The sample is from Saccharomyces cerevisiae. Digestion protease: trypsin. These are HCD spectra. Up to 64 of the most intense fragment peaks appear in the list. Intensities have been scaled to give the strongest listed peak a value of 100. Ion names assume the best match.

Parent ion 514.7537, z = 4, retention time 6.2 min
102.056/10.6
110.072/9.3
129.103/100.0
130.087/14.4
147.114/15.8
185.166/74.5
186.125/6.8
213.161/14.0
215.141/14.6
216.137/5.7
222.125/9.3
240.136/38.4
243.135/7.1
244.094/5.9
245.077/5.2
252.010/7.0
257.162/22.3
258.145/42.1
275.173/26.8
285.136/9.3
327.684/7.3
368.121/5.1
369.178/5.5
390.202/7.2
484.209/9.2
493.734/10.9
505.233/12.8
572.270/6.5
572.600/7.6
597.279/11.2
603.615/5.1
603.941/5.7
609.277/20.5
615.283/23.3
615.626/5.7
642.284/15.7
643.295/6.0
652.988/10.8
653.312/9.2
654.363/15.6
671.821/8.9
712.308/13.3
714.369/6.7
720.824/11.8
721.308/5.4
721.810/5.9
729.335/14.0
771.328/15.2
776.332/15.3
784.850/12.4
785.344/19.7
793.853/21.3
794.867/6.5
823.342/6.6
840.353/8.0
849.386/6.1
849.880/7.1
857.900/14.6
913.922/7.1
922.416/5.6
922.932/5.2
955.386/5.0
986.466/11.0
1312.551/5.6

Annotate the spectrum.
- y1, 147.114
- y2, 275.173
- y3, 390.202
- y4, 505.233
- y5, 642.284
- y6, 771.328
- y8, 986.466
- y8++, 493.734
- y10++, 615.283
- y11++, 671.821
- y12++, 729.335
- y13++, 793.853
- y14++, 857.900
- y14+++, 572.270
- y15++, 922.416
- y16+++, 652.988
- b2, 213.161
- b6, 714.369
- y1-H2O, 129.103
- y1-NH3, 130.087
- y2-H2O, 257.162
- y2-NH3, 258.145
- y12-NH3++, 720.824
- y13-H2O++, 784.850
- y13-NH3++, 785.344
- y14-NH3++, 849.386
- y15-NH3++, 913.922
- a2, 185.166
- int. IE-CO, 215.141
- int. SK, 216.137
- int. IE, 243.135
- int. NE, 244.094
- int. ED, 245.077
- int. HDD, 368.121
- Imm-E, 102.056
- Imm-H, 110.072
- y14+++ M+1, 572.600
- y14-NH3++ M+1, 849.880

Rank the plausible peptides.
VIEKEDLNESKEHDDQK
Confidence in the match: 99%

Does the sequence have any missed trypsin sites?
2; cleavage was missed after K4 and K11.

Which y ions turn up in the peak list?
y1, y2, y3, y4, y5, y6, y8, y10, y11, y12, y13, y14, y15 and y16.